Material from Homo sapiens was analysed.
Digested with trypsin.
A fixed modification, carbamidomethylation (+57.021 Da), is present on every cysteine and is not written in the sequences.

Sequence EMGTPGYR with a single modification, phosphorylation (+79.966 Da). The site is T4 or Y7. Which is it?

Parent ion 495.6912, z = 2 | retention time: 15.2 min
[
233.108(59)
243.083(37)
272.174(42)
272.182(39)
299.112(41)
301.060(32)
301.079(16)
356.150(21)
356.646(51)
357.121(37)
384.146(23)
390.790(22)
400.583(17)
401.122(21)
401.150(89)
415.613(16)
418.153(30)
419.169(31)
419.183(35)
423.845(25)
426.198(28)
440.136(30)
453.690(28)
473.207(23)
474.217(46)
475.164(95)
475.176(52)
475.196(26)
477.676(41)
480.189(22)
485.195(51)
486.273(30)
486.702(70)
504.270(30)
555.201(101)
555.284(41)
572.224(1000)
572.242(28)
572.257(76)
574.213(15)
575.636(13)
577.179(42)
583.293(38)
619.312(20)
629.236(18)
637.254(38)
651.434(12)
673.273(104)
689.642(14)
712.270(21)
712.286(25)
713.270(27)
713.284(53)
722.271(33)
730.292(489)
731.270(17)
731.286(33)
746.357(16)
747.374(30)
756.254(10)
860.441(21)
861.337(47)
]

The observation of y2 at 418.153, y3 at 475.164 and y4 at 572.224 is consistent with Y7 and inconsistent with T4. Y7 bears the modification, and the peptide is EMGTPGY[Phospho]R.

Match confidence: secure, 99%
Interpreted peaks: 243.083 -> b2-18 | 301.060 -> internal GY[Phospho] | 356.646 -> y6-18^2 | 401.122 -> y2-17 | 401.150 -> b4-18 | 418.153 -> y2 | 475.164 -> y3 | 555.201 -> y4-17 | 572.224 -> y4 | 673.273 -> y5 | 712.286 -> y6-18 | 713.270 -> y6-17 | 730.292 -> y6 | 861.337 -> y7